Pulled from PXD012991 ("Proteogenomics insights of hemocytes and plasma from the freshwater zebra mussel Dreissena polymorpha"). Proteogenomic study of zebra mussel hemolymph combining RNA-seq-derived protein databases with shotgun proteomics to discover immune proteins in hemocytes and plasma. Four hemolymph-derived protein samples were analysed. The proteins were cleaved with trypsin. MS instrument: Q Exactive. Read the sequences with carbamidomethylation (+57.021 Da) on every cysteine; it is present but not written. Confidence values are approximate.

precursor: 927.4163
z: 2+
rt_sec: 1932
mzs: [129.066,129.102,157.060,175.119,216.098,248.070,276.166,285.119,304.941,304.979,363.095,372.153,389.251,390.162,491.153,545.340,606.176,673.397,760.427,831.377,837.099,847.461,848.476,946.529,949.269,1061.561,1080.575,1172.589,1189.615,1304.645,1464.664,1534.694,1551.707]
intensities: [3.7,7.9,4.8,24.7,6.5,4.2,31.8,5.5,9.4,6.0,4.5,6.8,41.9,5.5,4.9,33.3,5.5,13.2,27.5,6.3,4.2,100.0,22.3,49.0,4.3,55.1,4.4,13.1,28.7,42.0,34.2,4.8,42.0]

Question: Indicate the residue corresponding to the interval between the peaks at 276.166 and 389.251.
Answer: The two peaks differ by 113.085; this matches leucine or isoleucine (L/I), residue mass 113.084.

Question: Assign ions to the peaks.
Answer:
y_8	847.461
y_10	1061.561
y_9	946.529
y_14	1551.707
y_12	1304.645
y_3	389.251
y_13	1464.664
y_5	545.340
y_2	276.166
y_11	1189.615
y_7	760.427
y_1	175.119
y_6	673.397
y_11-NH3	1172.589
b_4-H2O	372.153
int. SQ	216.098
y_15-H2O(2+)	831.377
b_4	390.162
b_3-H2O	285.119
int. QSCD	491.153
b_2-H2O	157.060
int. SCD	363.095
int. SC	248.070

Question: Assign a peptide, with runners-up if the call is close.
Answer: SSQSCDQDVSSQGVITR - 0.99

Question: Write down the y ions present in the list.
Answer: y1, y2, y3, y5, y6, y7, y8, y9, y10, y11, y12, y13 and y14.

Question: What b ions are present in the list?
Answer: b4.